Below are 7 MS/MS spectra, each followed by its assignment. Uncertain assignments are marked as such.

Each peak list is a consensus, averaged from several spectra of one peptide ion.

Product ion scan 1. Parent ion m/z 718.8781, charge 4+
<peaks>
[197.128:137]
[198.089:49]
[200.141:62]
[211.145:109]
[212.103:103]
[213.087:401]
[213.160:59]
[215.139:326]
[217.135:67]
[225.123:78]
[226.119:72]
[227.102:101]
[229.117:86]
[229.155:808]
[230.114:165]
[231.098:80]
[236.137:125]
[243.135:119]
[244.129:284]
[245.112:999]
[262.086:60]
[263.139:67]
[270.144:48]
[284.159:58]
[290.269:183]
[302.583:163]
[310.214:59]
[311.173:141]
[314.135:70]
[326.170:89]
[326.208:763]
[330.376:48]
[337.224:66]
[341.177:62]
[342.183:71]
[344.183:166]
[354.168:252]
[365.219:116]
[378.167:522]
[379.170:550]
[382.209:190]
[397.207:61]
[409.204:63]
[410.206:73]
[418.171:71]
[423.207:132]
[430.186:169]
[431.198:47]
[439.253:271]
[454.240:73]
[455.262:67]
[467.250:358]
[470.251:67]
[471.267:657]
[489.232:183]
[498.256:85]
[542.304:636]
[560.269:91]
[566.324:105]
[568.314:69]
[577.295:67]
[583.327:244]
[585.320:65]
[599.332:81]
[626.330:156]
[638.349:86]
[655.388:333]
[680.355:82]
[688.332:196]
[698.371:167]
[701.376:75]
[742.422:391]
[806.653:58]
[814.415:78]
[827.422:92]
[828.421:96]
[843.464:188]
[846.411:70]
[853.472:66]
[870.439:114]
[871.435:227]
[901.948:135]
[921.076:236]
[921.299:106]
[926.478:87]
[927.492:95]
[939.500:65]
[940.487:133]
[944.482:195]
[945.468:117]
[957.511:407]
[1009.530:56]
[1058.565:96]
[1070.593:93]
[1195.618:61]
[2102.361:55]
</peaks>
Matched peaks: 471.267 -> y4, 236.137 -> y4^2+, 542.304 -> y5, 655.388 -> y6, 742.422 -> y7, 843.464 -> y8, 957.511 -> y9, 1070.593 -> y10, 270.144 -> b3, 498.256 -> b5, 698.371 -> b7, 944.482 -> b9, 454.240 -> y4-17, 263.139 -> y5-17^2+, 939.500 -> y9-18, 940.487 -> y9-17, 470.251 -> y9-18^2+, 680.355 -> b7-18, 314.135 -> internal PTD, 418.171 -> internal GNM(ox)V, 455.262 -> internal NLIN
Peptide call: APTDLSLM(ox)VLGNM(ox)VTNLINTSIAPAQR
Reliability: good
Taxon: Escherichia coli

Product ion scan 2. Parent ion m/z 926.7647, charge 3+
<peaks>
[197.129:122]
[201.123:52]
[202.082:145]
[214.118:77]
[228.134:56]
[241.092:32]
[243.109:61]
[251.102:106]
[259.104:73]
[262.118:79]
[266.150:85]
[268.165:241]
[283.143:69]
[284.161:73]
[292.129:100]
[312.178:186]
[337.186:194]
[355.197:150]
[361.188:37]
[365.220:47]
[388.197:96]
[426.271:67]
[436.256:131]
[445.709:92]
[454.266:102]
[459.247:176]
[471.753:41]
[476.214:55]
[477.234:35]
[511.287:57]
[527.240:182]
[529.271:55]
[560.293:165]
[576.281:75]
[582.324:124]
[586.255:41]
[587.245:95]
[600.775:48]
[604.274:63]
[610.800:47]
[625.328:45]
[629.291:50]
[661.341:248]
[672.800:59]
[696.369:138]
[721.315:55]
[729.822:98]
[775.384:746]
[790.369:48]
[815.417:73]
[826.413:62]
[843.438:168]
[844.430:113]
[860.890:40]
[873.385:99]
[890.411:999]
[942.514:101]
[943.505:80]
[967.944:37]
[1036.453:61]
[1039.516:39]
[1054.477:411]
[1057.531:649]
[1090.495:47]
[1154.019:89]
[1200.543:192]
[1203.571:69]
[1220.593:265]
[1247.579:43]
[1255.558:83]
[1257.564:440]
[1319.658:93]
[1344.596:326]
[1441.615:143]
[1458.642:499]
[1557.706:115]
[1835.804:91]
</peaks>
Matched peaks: 312.178 -> y2, 459.247 -> y3, 560.293 -> y4, 661.341 -> y5, 775.384 -> y6, 388.197 -> y6^2+, 890.411 -> y7, 445.709 -> y7^2+, 527.240 -> y8^2+, 1200.543 -> y9, 600.775 -> y9^2+, 1257.564 -> y10, 629.291 -> y10^2+, 1344.596 -> y11, 672.800 -> y11^2+, 1458.642 -> y12, 729.822 -> y12^2+, 1557.706 -> y13, 860.890 -> y14^2+, 1835.804 -> y15, 967.944 -> y16^2+, 268.165 -> b3, 355.197 -> b4, 454.266 -> b5, 582.324 -> b6, 873.385 -> y7-17, 1036.453 -> y8-17, 1441.615 -> y12-17, 721.315 -> y12-17^2+, 1154.019 -> y19-18^2+, 337.186 -> b4-18, 436.256 -> b5-18, 826.413 -> b8-18, 1203.571 -> b11-18, 426.271 -> a5, 197.129 -> internal PV, 202.082 -> internal NS, 214.118 -> internal VN, 228.134 -> internal VQ, 241.092 -> internal NSG-18, 259.104 -> internal NSG, 266.150 -> internal PVS-18, 284.161 -> internal PVS, 292.129 -> internal SGF, 477.234 -> internal VDYV, 511.287 -> internal PVSVQ
Peptide call: APVSVQN(deam)FVDYVNSGFYN(deam)NTTFHR
Reliability: good
Taxon: Escherichia coli

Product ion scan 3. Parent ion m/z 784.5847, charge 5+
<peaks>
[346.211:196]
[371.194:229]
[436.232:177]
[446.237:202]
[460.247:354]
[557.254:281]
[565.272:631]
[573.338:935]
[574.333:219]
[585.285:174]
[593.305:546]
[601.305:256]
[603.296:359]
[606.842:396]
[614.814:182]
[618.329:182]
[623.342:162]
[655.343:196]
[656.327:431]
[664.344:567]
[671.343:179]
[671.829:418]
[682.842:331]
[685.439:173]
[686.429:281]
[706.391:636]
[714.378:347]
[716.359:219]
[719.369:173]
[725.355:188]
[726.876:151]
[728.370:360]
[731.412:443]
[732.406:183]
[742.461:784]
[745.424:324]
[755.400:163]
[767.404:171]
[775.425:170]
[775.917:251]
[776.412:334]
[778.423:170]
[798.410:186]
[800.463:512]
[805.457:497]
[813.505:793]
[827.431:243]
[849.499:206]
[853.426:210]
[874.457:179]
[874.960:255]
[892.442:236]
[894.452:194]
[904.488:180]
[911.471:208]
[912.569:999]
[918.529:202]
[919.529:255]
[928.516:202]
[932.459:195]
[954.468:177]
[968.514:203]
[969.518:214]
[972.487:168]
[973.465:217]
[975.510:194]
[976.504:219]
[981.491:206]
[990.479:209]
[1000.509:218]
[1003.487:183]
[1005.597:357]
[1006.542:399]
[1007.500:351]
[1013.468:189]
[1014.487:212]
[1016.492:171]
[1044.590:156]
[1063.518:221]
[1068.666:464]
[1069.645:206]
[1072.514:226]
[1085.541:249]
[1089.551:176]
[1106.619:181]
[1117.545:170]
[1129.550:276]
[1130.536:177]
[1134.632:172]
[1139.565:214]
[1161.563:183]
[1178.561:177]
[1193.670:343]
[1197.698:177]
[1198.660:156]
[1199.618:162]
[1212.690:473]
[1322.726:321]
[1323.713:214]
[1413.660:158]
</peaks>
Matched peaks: 346.211 -> y3, 460.247 -> y4, 573.338 -> y5, 686.429 -> y6, 800.463 -> y7, 928.516 -> y8, 1063.518 -> y27^3+, 618.329 -> b5, 731.412 -> b6, 975.510 -> b8, 911.471 -> y8-17, 601.305 -> b5-17, 714.378 -> b6-17, 1072.514 -> b9-18, 574.333 -> y5 M+1, 732.406 -> b6 M+1, 976.504 -> b8 M+1
Peptide call: DKLFNLPFN(deam)MN(deam)TFHQMWGVKDPQEAQNIINAQK
Reliability: tentative
Other contenders: DKLFNLPFNMN(deam)TFHQMWGVKDPQEAQN(deam)IINAQK (speculative); DKLFNLPFN(deam)MNTFHQMWGVKDPQEAQN(deam)IINAQK (speculative)
The peaks do not settle the modification site.

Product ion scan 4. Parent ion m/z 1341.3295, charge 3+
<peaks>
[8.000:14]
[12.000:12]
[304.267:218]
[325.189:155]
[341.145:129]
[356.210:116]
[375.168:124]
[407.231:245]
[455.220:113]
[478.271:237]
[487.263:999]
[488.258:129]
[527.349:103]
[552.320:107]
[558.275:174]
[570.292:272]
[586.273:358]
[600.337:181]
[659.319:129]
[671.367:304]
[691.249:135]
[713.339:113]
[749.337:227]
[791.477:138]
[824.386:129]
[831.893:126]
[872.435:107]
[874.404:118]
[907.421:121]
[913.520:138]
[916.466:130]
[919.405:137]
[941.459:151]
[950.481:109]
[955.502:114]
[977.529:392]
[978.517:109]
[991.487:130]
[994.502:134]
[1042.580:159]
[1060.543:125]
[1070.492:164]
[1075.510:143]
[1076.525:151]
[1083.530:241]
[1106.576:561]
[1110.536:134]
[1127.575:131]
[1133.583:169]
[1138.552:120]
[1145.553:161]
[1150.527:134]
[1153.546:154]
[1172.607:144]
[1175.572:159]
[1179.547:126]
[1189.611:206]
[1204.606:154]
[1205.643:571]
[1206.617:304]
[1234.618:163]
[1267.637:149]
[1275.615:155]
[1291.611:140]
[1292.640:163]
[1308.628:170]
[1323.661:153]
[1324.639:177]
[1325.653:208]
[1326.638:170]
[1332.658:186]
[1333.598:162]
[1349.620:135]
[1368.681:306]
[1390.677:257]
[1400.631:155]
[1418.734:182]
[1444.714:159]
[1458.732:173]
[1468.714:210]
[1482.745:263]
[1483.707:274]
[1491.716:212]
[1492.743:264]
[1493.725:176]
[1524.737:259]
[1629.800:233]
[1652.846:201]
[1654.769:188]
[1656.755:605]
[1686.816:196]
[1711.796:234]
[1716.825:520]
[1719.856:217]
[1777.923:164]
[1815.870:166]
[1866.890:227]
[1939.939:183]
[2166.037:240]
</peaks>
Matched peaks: 478.271 -> y4, 791.477 -> y7, 977.529 -> y9, 1106.576 -> y10, 1205.643 -> y11, 1368.681 -> y12, 1482.745 -> y13, 1629.800 -> y14, 1716.825 -> y15, 1815.870 -> y16, 586.273 -> b5, 749.337 -> b6, 1390.677 -> b12, 1866.890 -> b17, 1153.546 -> b21^2+, 1458.732 -> b26^2+, 527.349 -> y5-64, 1042.580 -> y10-64, 1418.734 -> y13-64, 1652.846 -> y15-64, 1175.572 -> y21-17^2+, 1400.631 -> b25-17^2+, 558.275 -> a5, 325.189 -> internal PNI, 552.320 -> internal PNILN, 978.517 -> y9 M+1
Peptide call: DIEEVYLNGDLEHGAPNILNVSFNYVEGESLIM(ox)ALK
Reliability: good
Taxon: Escherichia coli

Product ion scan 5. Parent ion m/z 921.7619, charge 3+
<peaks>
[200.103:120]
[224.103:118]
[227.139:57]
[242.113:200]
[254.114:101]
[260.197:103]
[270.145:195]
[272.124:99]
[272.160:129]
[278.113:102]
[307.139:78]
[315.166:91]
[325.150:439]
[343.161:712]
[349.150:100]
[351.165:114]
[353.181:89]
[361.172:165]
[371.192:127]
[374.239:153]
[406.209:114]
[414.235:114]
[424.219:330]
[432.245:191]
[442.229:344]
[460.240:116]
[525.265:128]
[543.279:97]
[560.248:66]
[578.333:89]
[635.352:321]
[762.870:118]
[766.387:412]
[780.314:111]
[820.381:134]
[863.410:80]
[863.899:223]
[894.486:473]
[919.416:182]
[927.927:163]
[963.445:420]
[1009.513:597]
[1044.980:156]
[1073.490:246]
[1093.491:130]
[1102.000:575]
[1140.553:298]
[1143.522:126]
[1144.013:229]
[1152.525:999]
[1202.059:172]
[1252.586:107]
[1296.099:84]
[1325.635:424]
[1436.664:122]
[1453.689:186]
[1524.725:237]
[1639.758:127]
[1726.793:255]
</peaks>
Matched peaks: 260.197 -> y2, 374.239 -> y3, 578.333 -> y5, 635.352 -> y6, 766.387 -> y7, 894.486 -> y8, 1009.513 -> y9, 1140.553 -> y10, 1325.635 -> y12, 1453.689 -> y13, 1524.725 -> y14, 762.870 -> y14^2+, 1639.758 -> y15, 820.381 -> y15^2+, 1726.793 -> y16, 863.899 -> y16^2+, 927.927 -> y17^2+, 963.445 -> y18^2+, 1044.980 -> y19^2+, 1073.490 -> y20^2+, 1102.000 -> y21^2+, 1152.525 -> y22^2+, 1202.059 -> y23^2+, 1296.099 -> y25^2+, 361.172 -> b4, 460.240 -> b5, 1436.664 -> y13-17, 919.416 -> y17-17^2+, 1143.522 -> y22-18^2+, 1144.013 -> y22-17^2+, 242.113 -> b3-18, 343.161 -> b4-18, 442.229 -> b5-18, 543.279 -> b6-18, 432.245 -> a5, 200.103 -> internal AQ, 278.113 -> internal GGY, 315.166 -> internal VTGG, 349.150 -> internal GGYA
Peptide call: ATSTVTGGYAQSDAQGQMN(deam)KMGGFNLK
Reliability: firm
Taxon: Escherichia coli

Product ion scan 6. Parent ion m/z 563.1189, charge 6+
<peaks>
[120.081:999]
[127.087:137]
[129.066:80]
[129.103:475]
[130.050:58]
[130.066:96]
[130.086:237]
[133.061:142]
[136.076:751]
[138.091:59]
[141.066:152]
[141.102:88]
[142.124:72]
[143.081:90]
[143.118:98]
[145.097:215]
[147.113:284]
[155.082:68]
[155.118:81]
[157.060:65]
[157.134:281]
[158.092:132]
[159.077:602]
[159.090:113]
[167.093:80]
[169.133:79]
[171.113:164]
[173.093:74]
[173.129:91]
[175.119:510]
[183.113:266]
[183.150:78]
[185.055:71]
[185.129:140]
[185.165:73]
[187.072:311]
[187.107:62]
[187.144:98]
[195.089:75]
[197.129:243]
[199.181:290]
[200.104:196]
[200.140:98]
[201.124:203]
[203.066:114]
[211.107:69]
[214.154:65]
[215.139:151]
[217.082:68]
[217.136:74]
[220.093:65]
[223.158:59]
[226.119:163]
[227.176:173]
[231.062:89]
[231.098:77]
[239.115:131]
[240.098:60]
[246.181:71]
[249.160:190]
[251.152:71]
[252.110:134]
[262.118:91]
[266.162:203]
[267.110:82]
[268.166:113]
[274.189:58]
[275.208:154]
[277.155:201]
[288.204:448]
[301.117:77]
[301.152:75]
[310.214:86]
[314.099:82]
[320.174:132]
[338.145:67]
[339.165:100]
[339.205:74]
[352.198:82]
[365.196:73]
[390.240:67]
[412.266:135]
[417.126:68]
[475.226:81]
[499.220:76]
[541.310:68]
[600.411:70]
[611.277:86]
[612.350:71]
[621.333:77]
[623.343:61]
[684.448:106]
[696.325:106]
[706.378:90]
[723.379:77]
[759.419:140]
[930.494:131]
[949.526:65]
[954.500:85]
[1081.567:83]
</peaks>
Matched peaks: 147.113 -> y1, 275.208 -> y2, 412.266 -> y3, 138.091 -> y3^3+, 541.310 -> y4, 612.350 -> y5, 759.419 -> y6, 1081.567 -> y9, 930.494 -> y16^2+, 187.072 -> b2, 301.117 -> b3, 129.103 -> y1-18, 130.086 -> y1-17, 159.077 -> a2, 301.152 -> internal TAQ, 338.145 -> internal AEH, 120.081 -> imm F
Peptide call: DANDTGSTEVQVALLTAQIN(deam)HLQGHFAEHKK
Reliability: tentative
Other contenders: DAN(deam)DTGSTEVQVALLTAQINHLQGHFAEHKK (tentative)
The peaks do not settle the modification site.
Taxon: Escherichia coli

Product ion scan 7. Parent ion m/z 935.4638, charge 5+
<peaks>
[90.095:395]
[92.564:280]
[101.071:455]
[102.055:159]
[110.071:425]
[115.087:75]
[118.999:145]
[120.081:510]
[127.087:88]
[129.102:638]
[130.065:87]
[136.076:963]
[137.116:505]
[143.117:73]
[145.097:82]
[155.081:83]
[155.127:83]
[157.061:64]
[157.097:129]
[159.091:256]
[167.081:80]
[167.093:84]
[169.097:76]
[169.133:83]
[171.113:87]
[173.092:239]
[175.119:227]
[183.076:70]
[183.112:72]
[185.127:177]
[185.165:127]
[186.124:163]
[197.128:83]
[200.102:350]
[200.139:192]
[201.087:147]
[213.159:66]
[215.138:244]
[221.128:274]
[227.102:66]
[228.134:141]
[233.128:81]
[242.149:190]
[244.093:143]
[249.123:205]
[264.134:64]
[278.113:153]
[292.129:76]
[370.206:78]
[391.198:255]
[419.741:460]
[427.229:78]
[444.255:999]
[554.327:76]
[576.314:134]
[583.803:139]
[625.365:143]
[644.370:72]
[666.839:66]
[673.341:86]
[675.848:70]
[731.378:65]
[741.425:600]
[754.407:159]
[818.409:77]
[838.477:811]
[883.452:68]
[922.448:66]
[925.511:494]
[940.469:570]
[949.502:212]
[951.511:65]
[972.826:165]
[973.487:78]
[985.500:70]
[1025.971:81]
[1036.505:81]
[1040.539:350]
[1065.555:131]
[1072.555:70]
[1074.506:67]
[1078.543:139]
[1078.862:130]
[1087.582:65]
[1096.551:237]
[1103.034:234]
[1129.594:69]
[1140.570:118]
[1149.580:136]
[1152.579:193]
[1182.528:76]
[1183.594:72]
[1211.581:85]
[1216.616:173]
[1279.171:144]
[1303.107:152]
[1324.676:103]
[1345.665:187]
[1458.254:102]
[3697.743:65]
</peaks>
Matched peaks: 175.119 -> y1, 444.255 -> y4, 644.370 -> y6, 741.425 -> y7, 838.477 -> y8, 419.741 -> y8^2+, 925.511 -> y9, 1040.539 -> y10, 173.092 -> b2, 1087.582 -> b10, 1216.616 -> b11, 1345.665 -> b12, 673.341 -> b12^2+, 1129.594 -> b20^2+, 1279.171 -> b23^2+, 1458.254 -> b27^2+, 1078.543 -> b30^3+, 427.229 -> y4-17, 155.081 -> b2-18, 145.097 -> a2, 242.149 -> a3, 101.071 -> imm Q, 102.055 -> imm E, 120.081 -> imm F, 136.076 -> imm Y, 1078.862 -> b30^3+ M+1
Peptide call: ATPVRIYTNAEELVGKPFRDLGEVSGDSCQASNQDSPPSIPTAR
Reliability: good
Taxon: Escherichia coli

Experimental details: The sample was taken from Escherichia coli. Note that fragmentation was by HCD.